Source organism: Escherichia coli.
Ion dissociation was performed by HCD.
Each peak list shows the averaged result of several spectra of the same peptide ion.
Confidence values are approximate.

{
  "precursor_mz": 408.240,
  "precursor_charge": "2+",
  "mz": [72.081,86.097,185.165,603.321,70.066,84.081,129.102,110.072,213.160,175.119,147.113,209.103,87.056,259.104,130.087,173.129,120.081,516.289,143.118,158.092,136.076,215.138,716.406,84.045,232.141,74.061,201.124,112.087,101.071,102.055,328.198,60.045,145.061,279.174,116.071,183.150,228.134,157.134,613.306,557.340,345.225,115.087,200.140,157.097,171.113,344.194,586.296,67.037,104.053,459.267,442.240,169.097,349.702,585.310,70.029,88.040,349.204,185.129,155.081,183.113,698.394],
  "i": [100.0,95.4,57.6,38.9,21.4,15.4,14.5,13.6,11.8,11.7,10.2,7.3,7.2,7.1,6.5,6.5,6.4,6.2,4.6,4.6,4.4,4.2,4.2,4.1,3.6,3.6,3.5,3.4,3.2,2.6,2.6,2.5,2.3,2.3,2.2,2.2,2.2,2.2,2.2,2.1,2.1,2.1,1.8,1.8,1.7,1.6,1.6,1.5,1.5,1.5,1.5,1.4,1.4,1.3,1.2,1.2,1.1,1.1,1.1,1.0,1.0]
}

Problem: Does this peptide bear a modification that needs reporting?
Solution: Nope.

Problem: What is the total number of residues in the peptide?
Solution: It contains 8 residues.

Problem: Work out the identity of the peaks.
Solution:
Imm-V: 72.081
Imm-L/I: 86.097
a2: 185.165
y6: 603.321
b2: 213.160
y1: 175.119
Imm-N: 87.056
SGN internal: 259.104
LS-CO internal: 173.129
y5: 516.289
LG-CO internal: 143.118
y1-NH3: 158.092
y7: 716.406
y2: 232.141
LS internal: 201.124
Imm-R-NH3: 112.087
y3-NH3: 328.198
Imm-S: 60.045
SG internal: 145.061
NL internal: 228.134
y3: 345.225
NL-CO internal: 200.140
LG internal: 171.113
y6-NH3: 586.296
y4: 459.267
y4-NH3: 442.240
y7-H2O 2+: 349.702
y6-H2O: 585.310
LS-H2O internal: 183.113
y7-H2O: 698.394

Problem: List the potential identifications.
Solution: VLSGNLGR
Estimated confidence: firm

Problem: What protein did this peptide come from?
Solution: Phosphogluconate dehydratase (edd, P0ADF6), residues 422 to 429.